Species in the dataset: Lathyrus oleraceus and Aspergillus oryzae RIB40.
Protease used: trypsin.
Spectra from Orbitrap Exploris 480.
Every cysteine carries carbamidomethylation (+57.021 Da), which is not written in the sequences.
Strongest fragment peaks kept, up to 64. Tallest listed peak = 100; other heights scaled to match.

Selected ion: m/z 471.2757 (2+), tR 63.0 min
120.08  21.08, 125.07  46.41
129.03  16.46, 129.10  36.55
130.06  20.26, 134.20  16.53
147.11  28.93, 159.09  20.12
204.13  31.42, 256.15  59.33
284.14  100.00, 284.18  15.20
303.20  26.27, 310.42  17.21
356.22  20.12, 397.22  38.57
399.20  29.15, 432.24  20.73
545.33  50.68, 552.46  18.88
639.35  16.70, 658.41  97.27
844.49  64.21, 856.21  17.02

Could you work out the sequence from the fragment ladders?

The precursor at m/z 471.2757 with charge 2+ has a neutral mass of 940.537 Da.

y series (read from the C-terminus; start 19.018, water plus a proton):
y1 147.11: +128.09 = K
y2 204.13: +57.02 = G
y3 303.20: +99.07 = V
y4 432.24: +129.04 = E
y5 545.33: +113.09 = L/I
y6 658.41: +113.08 = L/I
y7 844.49: +186.08 = W
Step from the last y ion to MH+: 97.05 = P

The b ladder begins at 1.007 (a proton) and is read from the N-terminus:
b2 284.14: +283.13 = a gap, perhaps P + W
b3 397.22: +113.08 = L/I
b5 639.35: +242.13 = a gap, perhaps E + L/I, or K + N
From the end of the b ladder to the whole peptide (MH+, less water): 284.18 = a gap, perhaps K + R

The peptide comes out as PWILEVGK, calculated mass 940.538 Da. Caveat: nothing in these steps tells L from I.

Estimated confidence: 0.99
Identified fragments:
- y1-H2O, 129.10
- y1, 147.11
- imm. W, 159.09
- y2, 204.13
- a2, 256.15
- b2, 284.14
- y3, 303.20
- ILE internal, 356.22
- b3, 397.22
- y4, 432.24
- y5, 545.33
- b5, 639.35
- y6, 658.41
- y7, 844.49